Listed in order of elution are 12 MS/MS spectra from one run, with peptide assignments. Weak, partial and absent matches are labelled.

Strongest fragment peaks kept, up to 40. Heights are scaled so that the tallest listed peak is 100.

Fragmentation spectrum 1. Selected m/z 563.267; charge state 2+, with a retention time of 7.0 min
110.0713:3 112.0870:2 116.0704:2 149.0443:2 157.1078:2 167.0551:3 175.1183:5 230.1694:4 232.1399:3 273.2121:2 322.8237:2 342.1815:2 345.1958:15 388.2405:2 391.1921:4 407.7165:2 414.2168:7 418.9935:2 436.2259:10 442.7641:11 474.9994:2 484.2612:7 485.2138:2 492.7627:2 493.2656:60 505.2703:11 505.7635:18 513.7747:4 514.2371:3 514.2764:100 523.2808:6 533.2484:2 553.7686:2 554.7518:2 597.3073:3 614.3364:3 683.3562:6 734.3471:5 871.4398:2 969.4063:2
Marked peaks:
imm(R-NH3) 112.0870
y1-H2O 157.1078
y1 175.1183
whole tag 230.1694
y2 232.1399
y6-H3PO4²⁺ 342.1815
b1 345.1958
y3 388.2405
b2-H3PO4 414.2168
precursor-H3PO4²⁺ 514.2764
precursor-NH3²⁺ 554.7518
y5-NH3 597.3073
y5 614.3364
y6-H3PO4 683.3562
Best hit: [TMT6plex]-DS[Phospho]PERGR (confidence 0.90)
Measured neutral mass: 1124.519 Da

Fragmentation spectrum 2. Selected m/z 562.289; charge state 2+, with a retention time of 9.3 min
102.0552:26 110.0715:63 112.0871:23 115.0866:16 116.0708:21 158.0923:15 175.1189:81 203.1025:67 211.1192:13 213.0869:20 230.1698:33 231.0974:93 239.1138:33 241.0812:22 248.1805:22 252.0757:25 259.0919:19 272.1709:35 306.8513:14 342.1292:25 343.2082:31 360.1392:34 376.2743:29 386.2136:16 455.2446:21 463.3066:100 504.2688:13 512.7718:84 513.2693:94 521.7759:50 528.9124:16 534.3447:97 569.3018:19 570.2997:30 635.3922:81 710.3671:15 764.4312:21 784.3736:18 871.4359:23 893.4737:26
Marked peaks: none made
Best hit: unidentified
Measured neutral mass: 1122.563 Da

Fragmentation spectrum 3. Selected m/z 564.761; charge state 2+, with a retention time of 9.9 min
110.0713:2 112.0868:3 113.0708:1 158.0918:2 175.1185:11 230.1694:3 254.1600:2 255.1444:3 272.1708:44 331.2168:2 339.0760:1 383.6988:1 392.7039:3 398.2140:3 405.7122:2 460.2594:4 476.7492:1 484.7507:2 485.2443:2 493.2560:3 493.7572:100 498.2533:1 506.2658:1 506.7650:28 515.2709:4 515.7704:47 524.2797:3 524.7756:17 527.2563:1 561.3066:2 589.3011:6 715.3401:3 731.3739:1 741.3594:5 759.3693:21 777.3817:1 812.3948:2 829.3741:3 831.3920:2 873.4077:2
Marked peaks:
imm(R-NH3) 112.0868
y1-NH3 158.0918
y1 175.1185
whole tag 230.1694
y2-H2O 254.1600
y2-NH3 255.1444
y2 272.1708
b1 331.2168
b2 460.2594
precursor-H3PO4²⁺ 515.7704
a3 561.3066
b3 589.3011
b5-H3PO4 759.3693
Best hit: [TMT6plex]-TEETS[Phospho]PR (confidence 0.75)
Measured neutral mass: 1127.507 Da

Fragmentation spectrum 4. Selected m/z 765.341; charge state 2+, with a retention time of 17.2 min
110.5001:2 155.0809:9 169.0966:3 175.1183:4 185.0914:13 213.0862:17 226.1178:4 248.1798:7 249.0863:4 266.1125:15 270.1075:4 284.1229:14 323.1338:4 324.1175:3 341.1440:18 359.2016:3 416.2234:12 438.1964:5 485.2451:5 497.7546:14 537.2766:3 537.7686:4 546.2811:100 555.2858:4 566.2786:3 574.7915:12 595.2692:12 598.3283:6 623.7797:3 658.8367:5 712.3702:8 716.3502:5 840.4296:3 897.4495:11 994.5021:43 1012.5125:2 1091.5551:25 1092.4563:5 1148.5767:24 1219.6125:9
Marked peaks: none made
Best hit: unidentified
Measured neutral mass: 1528.667 Da

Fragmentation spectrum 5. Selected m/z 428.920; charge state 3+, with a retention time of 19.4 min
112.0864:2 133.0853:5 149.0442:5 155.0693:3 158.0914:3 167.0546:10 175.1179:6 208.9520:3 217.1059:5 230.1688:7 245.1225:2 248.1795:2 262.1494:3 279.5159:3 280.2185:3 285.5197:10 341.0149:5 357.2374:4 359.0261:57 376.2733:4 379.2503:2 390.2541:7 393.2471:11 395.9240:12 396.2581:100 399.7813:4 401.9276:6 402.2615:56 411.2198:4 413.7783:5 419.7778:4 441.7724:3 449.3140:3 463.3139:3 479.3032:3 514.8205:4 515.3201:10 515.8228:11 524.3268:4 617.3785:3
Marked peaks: none made
Best hit: none found
Measured neutral mass: 1283.738 Da

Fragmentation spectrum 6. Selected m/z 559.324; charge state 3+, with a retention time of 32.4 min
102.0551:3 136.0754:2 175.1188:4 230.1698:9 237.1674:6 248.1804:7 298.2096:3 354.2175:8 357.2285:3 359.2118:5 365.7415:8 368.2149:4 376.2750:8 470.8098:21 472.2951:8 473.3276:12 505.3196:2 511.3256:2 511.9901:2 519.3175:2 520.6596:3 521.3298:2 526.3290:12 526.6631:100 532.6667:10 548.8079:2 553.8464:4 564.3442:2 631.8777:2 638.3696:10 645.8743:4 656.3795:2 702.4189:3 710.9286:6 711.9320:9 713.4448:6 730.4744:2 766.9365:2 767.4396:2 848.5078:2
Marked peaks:
imm(E) 102.0551
y1 175.1188
whole tag 230.1698
y4-NH3²⁺ 357.2285
b1 359.2118
y4²⁺ 365.7415
y6²⁺ 470.8098
b2 472.2951
y7-H3PO4²⁺ 505.3196
precursor-H3PO4³⁺ 526.6631
y8-H3PO4²⁺ 553.8464
b4-H3PO4 638.3696
y4-NH3 713.4448
y4 730.4744
b6-H3PO4 848.5078
Best hit: [TMT6plex]-ELPS[Phospho]PLPTK[TMT6plex]R (confidence 0.85)
Measured neutral mass: 1674.950 Da

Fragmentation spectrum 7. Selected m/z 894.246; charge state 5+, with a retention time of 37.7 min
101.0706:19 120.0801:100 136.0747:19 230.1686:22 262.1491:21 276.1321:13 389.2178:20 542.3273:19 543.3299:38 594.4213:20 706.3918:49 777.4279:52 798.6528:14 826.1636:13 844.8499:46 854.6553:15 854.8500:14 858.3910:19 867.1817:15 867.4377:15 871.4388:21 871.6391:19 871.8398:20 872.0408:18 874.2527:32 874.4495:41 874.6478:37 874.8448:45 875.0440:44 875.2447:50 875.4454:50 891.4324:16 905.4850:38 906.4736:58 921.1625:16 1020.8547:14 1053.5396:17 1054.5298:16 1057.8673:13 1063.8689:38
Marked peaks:
imm(Q) 101.0706
imm(F) 120.0801
imm(Y) 136.0747
whole tag 230.1686
y10³⁺ 542.3273
b3 543.3299
b4 706.3918
b5 777.4279
precursor-H3PO4⁵⁺ 874.6478
precursor-H3PO4⁵⁺ 13C 874.8448
precursor-H3PO4⁵⁺ 13C2 875.0440
precursor-H3PO4⁵⁺ 13C3 875.2447
b6 905.4850
y18³⁺ 921.1625
Best hit: [TMT6plex]-VVDYAQFQES[Phospho]DDADEEYGK[TMT6plex]DSERPEK[TMT6plex]PPVK[TMT6plex] (confidence 0.20); or [TMT6plex]-VVDYAQFQESDDADEEYGK[TMT6plex]DS[Phospho]ERPEK[TMT6plex]PPVK[TMT6plex] (confidence 0.20); or [TMT6plex]-VVDYAQFQESDDADEEY[Phospho]GK[TMT6plex]DSERPEK[TMT6plex]PPVK[TMT6plex] (confidence 0.15)
Measured neutral mass: 4466.194 Da

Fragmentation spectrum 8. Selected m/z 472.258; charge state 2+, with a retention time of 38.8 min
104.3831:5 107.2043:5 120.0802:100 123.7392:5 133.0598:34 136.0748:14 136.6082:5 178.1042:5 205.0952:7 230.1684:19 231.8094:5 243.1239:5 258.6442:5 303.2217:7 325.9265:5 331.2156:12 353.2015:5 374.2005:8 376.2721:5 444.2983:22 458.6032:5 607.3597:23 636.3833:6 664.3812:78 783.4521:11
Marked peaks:
imm(F) 120.0802
y2 133.0598
imm(Y) 136.0748
int. GF 205.0952
whole tag 230.1684
a1 303.2217
b1 331.2156
b2 444.2983
b3 607.3597
a4 636.3833
b4 664.3812
Best hit: [TMT6plex]-TLYGFGG (confidence 0.65)
Measured neutral mass: 942.501 Da

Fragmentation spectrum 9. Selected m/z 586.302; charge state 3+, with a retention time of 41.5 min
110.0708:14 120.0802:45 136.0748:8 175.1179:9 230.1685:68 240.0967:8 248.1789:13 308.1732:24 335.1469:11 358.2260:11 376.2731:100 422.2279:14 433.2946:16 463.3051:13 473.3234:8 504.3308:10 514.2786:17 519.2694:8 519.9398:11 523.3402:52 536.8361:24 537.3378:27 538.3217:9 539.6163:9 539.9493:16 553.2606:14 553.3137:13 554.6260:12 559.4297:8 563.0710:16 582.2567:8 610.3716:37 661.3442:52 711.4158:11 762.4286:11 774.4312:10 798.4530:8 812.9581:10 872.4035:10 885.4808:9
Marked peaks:
imm(F) 120.0802
whole tag 230.1685
b1 358.2260
y1 376.2731
b3-H3PO4 514.2786
y2 523.3402
y3 610.3716
b4-H3PO4 661.3442
y4 711.4158
b5-H3PO4 774.4312
y5 798.4530
b5 872.4035
y6 885.4808
Best hit: [TMT6plex]-QS[Phospho]SFLSSTSFK[TMT6plex] (confidence 0.50); or [TMT6plex]-QSS[Phospho]FLSSTSFK[TMT6plex] (confidence 0.50)
Measured neutral mass: 1755.884 Da

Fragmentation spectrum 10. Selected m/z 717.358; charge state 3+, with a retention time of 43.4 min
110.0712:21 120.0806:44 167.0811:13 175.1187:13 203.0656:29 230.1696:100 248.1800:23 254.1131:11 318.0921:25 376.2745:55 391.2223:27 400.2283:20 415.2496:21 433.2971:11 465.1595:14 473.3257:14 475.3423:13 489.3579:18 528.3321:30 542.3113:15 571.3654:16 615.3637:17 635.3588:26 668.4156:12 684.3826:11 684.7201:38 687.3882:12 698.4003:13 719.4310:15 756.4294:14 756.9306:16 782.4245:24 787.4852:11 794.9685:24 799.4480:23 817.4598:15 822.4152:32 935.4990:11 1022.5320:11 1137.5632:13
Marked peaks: none made
Best hit: no reliable match
Measured neutral mass: 2149.052 Da

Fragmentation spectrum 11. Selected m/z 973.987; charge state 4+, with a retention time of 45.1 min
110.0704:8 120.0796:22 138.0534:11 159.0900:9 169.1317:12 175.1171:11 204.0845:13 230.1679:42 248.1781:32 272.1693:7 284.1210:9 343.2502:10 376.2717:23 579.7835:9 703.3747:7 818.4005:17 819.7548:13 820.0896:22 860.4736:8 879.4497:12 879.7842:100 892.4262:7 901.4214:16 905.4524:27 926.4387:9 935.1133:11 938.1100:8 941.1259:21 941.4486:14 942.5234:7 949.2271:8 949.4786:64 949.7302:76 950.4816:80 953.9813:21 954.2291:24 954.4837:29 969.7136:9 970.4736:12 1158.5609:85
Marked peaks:
imm(W) 159.0900
y1 175.1171
whole tag 230.1679
b1 343.2502
y10²⁺ 579.7835
b5 703.3747
b6 818.4005
b20³⁺ 819.7548
b20³⁺ 13C 820.0896
b15²⁺ 901.4214
precursor-H3PO4⁴⁺ 949.4786
precursor-H3PO4⁴⁺ 13C 949.7302
precursor-NH3⁴⁺ 969.7136
b10 1158.5609
Best hit: [TMT6plex]-LSGTDDGVSPAWRDDGLGK[TMT6plex]APT[Phospho]PPVSQAWMSR (confidence 0.65); or [TMT6plex]-LSGTDDGVS[Phospho]PAWRDDGLGK[TMT6plex]APTPPVSQAWMSR (confidence 0.15)
Measured neutral mass: 3891.919 Da

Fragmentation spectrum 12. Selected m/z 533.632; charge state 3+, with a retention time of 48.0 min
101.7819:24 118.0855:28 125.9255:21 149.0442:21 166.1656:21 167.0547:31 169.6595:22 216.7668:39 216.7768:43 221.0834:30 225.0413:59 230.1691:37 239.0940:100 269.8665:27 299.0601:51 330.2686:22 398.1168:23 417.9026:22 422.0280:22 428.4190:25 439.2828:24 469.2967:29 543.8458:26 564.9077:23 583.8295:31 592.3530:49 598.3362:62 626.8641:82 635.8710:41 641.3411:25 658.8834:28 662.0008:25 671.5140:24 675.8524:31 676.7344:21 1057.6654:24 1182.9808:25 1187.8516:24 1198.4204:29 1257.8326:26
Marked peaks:
y1 118.0855
whole tag 230.1691
b3-H3PO4 469.2967
b6²⁺ 583.8295
b7-H3PO4²⁺ 592.3530
b4-H3PO4 598.3362
b8-H3PO4²⁺ 635.8710
b7²⁺ 641.3411
b8-H2O²⁺ 675.8524
Best hit: [TMT6plex]-LGS[Phospho]EIK[TMT6plex]DSIV (confidence 0.95)
Measured neutral mass: 1597.874 Da

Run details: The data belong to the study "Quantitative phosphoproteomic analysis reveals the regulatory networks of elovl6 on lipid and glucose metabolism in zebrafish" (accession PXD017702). Organism: Danio rerio. Sample conditions: material: liver; extract: IMAC phosphopeptide enrichment; tmt mix: wild type and elovl6 knockout livers. The peptides come from proteins digested with trypsin. Spectra from Q Exactive Plus, fragmentation method HCD.